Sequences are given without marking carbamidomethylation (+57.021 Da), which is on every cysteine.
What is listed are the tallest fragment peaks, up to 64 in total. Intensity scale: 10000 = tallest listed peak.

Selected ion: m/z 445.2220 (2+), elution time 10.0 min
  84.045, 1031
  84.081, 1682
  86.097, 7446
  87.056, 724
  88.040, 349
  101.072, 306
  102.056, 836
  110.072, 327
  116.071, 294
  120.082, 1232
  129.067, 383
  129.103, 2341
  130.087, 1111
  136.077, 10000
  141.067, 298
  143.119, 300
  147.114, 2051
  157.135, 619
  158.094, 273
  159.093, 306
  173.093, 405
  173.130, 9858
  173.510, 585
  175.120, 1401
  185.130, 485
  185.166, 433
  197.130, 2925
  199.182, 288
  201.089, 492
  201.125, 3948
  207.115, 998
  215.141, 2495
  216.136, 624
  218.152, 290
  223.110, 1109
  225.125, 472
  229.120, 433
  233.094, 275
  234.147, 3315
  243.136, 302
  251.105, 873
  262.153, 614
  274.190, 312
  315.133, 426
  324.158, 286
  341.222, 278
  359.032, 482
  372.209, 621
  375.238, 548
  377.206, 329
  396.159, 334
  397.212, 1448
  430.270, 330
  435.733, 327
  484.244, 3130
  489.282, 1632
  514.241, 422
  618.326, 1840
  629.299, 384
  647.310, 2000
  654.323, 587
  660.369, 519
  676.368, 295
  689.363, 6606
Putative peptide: ELYSYSK (prob. 0.99)
Modified residues: none | Theoretical neutral mass: 888.4229 Da | Cleavages seen: 5 of 6 | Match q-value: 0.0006 | Protein: Multifunctional tryptophan biosynthesis protein (TRP3, P00937) | Residues: 377-383 | Measured neutral mass: 888.429 Da | Order not fixed by the main ion series: E1-L2
Peak identities: 84.045 -> imm E-H2O, 84.081 -> imm K-NH3, 86.097 -> imm L/I, 102.056 -> a1, 129.103 -> y1-H2O, 130.087 -> y1-NH3, 136.077 -> imm Y, 147.114 -> y1, 215.141 -> a2, 216.136 -> y2-H2O, 223.110 -> internal-YS-CO, 225.125 -> b2-H2O, 233.094 -> internal-YS-H2O, 234.147 -> y2, 243.136 -> b2, 251.105 -> internal-YS, 324.158 -> y5++, 397.212 -> y3, 484.244 -> y4, 629.299 -> y5-H2O, 647.310 -> y5

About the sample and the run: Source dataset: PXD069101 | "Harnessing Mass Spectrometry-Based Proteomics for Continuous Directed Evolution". Material from Saccharomyces cerevisiae was analysed. The sample: method: nano C18 LC, Orbitrap Fusion DDA, label-free. Proteolysis was carried out with trypsin. Fragmentation was carried out by HCD.